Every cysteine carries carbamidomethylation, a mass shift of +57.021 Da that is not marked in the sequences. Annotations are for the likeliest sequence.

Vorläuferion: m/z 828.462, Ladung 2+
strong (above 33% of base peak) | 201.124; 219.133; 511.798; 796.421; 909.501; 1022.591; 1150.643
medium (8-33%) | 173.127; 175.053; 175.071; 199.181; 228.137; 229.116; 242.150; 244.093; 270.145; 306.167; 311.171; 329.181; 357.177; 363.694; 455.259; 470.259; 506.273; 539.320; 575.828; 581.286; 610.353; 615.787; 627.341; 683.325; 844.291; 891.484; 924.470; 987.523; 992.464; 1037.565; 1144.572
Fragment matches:
175.071,internal SS
199.181,a2
201.124,y2-18
219.133,y2
229.116,internal DI
242.150,internal LQ
306.167,y3
311.171,internal QLS-18
329.181,internal QLS
470.259,internal DILQ
506.273,y5
539.320,b6
610.353,b7
796.421,b9
891.484,b10-18
909.501,b10
1022.591,b11
1150.643,b12
Suggested sequence: LLGPSAAADILQLSSSL, 0.99
Mods: none
Molecular formula: C73H126N18O25
Theoretical neutral mass: 1654.9142 Da
Share of listed intensity explained: 67%
Backbone bonds with an ion: 8 of 16
Residues the ladder does not order: L1-A6, A8-D9, L13-S14, S16-L17

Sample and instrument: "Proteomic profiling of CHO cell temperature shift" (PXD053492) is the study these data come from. The sample material stems from Cricetulus griseus. Experimental condition: strain: CHO-K1 (monoclonal antibody producing); material: cells; medium: SFM-II; treatment: temperature shift to 31 °C. Digestion of the proteins employed trypsin. The peptide ions were fragmented by HCD; the mass spectrometer was Orbitrap Eclipse.